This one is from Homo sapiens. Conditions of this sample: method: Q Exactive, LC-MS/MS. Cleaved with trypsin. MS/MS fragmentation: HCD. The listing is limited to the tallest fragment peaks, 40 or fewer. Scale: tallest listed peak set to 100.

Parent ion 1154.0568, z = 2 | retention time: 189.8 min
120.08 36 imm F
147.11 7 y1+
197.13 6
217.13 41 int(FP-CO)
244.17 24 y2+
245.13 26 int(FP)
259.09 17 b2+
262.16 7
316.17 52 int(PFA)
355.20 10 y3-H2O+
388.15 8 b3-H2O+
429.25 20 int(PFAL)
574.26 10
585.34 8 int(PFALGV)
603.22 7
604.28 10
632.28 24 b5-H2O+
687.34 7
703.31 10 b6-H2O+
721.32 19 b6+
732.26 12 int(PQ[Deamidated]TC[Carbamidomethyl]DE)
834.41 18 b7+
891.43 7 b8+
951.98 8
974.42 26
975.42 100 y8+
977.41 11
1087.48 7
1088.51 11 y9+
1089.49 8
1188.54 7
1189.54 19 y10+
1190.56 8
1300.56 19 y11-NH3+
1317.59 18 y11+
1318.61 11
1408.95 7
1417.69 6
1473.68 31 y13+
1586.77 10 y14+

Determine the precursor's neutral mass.
A neutral mass of 2306.099 Da follows from (m/z − 1.00728) × 2.

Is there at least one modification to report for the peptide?
Yes; deamidation on Q14 and carbamidomethylation on C16.

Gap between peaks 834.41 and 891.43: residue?
The match is glycine (G): gap 57.02, residue mass 57.02.

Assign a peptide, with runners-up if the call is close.
EEFPFALGVQTLPQ[Deamidated]TC[Carbamidomethyl]DEPK
Confidence: 0.99